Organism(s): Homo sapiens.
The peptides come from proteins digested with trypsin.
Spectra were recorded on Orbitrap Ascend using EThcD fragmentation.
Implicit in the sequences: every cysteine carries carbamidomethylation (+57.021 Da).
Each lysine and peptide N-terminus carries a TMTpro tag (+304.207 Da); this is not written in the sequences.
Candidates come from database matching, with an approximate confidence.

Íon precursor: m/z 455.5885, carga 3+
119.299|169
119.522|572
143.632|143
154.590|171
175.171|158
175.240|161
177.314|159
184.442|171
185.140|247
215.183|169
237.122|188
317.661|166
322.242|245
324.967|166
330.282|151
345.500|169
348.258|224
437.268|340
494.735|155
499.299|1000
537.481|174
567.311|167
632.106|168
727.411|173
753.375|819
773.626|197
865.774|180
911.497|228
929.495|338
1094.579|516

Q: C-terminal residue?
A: Arginine, R.

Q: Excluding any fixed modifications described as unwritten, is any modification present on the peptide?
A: Modifications to report: none.

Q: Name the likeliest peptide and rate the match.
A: DFADIPNLR, 99%

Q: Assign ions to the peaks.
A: 437.268 [c1+], 499.299 [y4+], 567.311 [b2+], 727.411 [y6+], 753.375 [b4+], 929.495 [z8+], 1094.579 [c7+]

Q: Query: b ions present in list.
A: b2 and b4.

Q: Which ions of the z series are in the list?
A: z8.

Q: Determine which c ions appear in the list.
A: c1 and c7.